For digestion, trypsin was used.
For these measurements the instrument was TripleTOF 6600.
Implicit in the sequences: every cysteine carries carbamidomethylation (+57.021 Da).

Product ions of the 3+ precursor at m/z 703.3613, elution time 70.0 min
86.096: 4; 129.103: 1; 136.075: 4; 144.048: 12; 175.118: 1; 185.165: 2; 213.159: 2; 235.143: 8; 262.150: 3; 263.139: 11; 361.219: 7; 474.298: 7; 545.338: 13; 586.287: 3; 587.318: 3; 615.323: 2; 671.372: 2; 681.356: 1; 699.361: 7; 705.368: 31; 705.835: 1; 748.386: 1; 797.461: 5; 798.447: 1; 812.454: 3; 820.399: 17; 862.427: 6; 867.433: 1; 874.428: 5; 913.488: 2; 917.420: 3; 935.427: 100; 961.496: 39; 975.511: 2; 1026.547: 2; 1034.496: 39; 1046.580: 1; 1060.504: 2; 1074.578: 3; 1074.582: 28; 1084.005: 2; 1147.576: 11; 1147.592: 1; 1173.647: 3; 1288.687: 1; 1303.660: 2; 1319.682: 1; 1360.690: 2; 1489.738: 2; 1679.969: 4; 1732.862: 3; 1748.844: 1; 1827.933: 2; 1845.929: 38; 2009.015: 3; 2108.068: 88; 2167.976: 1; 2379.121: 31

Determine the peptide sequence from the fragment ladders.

The precursor ion (m/z 703.3613, charge 3+) has a neutral mass of 2107.062 Da.

y ions in order from the C-terminus, measured from water plus a proton (19.018):
y1 175.118: +156.100 = R
y2 262.150: +87.032 = S
y3 361.219: +99.069 = V
y4 474.298: +113.079 = L/I
y5 545.338: +71.040 = A
y6 705.368: +160.030 = C(+57.02)
y7 820.399: +115.031 = D
y8 935.427: +115.028 = D
y9 1034.496: +99.069 = V
y10 1147.576: +113.080 = L/I
y(n) 1303.660: +156.084 = a gap (could be R, or G + V, in either order)
y(n) 1360.690: +57.030 = G
y(n) 1489.738: +129.048 = E
y(n) 1732.862: +243.124 = a gap (could be D + K, or R + S, in either order)
y(n) 1845.929: +113.067 = L/I
Gap from the last y ion to MH+: 262.14 = a gap (could be V + Y, in either order)

b series from the N-terminal end, starting value H+ (1.007):
b2 263.139: +262.132 = a gap (could be V + Y, in either order)
b(n) 748.386: +485.247 = a gap, left open
b(n) 862.427: +114.041 = a gap consistent with N, or G + G
b(n) 961.496: +99.069 = V
b(n) 1074.582: +113.086 = L/I
b(n) 1173.647: +99.065 = V
b(n) 1288.687: +115.040 = D

The complement of y 1303.660 lies 57.01 from b 862.427: G

Combined: (262.132 Da)L(243.124 Da)EGGVLVDDCALVSR. These steps give only the mass of each gap. I and L are not distinguished.

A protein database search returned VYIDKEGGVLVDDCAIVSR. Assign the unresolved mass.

262.132: VY, 262.132 by calculation
243.124: DK, 243.122 by calculation
Whole peptide: calculated 2107.062 Da, measured 2107.062.

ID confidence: secure, 99%
Peak annotations: 175.118 -> y1, 262.150 -> y2, 361.219 -> y3, 474.298 -> y4, 545.338 -> y5, 705.368 -> y6, 820.399 -> y7, 935.427 -> y8, 1034.496 -> y9, 1147.576 -> y10, 1303.660 -> y12, 1360.690 -> y13, 1489.738 -> y14, 1732.862 -> y16, 1845.929 -> y17, 2009.015 -> y18, 263.139 -> b2, 748.386 -> b6, 862.427 -> b8, 961.496 -> b9, 1074.582 -> b10, 1173.647 -> b11, 587.318 -> b11++, 1288.687 -> b12, 874.428 -> b16++, 917.420 -> y8-H2O, 615.323 -> y11-NH3++, 1827.933 -> y17-H2O, 235.143 -> a2, 1046.580 -> a10, 2108.068 -> p, 185.165 -> VL-CO internal, 213.159 -> VL internal, 86.096 -> immonium L/I, 136.075 -> immonium Y